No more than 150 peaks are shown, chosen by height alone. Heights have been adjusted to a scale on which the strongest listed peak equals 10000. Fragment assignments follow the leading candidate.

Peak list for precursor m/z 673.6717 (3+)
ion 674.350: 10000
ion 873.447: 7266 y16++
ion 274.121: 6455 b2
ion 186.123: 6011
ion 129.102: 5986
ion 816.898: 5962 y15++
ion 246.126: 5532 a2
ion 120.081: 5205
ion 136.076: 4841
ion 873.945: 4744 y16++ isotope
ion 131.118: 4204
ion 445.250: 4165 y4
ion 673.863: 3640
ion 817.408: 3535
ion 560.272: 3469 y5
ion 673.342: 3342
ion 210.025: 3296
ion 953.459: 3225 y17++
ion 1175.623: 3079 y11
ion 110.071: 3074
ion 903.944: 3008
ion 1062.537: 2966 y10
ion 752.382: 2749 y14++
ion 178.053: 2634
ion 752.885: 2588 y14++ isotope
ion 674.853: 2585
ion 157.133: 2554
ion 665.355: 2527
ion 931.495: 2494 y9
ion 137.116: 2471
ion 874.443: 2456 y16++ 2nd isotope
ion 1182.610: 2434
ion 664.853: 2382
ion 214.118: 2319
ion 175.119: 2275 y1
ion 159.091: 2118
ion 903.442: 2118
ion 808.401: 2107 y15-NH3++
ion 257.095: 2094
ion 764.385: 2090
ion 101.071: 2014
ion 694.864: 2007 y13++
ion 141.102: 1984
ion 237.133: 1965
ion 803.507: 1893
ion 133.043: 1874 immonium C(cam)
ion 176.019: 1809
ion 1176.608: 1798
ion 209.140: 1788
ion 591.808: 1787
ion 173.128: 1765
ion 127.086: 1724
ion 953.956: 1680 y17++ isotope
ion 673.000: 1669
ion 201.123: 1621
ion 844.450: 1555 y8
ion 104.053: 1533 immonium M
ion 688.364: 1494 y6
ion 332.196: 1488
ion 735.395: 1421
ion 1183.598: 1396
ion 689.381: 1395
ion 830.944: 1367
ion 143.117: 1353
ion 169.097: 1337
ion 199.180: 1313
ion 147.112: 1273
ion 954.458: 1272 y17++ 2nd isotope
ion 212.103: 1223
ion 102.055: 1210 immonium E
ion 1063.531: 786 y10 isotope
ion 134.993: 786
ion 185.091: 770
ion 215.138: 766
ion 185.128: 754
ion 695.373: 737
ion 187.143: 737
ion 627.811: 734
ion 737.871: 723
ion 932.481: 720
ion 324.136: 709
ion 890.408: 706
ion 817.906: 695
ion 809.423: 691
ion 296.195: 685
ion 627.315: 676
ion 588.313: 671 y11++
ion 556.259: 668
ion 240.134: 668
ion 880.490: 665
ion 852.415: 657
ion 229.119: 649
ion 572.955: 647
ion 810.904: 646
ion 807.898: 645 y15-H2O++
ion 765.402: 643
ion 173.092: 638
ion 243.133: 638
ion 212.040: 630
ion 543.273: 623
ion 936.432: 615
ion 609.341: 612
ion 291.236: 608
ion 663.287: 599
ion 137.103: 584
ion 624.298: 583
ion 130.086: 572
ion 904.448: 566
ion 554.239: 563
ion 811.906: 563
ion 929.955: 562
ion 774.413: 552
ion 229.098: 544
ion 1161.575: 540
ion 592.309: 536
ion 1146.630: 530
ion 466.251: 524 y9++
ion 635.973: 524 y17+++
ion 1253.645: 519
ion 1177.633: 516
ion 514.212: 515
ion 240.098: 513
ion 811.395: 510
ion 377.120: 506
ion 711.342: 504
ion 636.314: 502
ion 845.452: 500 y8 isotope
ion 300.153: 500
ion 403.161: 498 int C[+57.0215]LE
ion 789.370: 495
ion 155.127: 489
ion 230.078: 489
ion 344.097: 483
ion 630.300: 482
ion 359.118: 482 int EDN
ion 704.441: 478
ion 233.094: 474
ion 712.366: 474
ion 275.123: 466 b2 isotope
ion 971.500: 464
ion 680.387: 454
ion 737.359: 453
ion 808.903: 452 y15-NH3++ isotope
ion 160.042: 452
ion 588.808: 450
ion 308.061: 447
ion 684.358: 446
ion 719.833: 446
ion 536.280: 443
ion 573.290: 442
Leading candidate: IC[+57.0215]LEDNVLMSGVKN[+0.9840]NVGR - good
Modified residues: carbamidomethylation on C2 and deamidation on N14
Chemical formula: C83H143N25O29S2
Explained intensity: 33%
Cleavages seen: 13 of 17
From protein: Protein FAM3C (FAM3C, Q92520)
Location: 85-102
Taxon: Homo sapiens

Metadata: Species of origin: Homo sapiens. The sample: material: UPS1 protein standard spike-in; dose: 600 fmol UPS1; method: Q Exactive shotgun LC-MS/MS. The protein sample was treated with trypsin for digestion. Spectra were acquired by HCD fragmentation.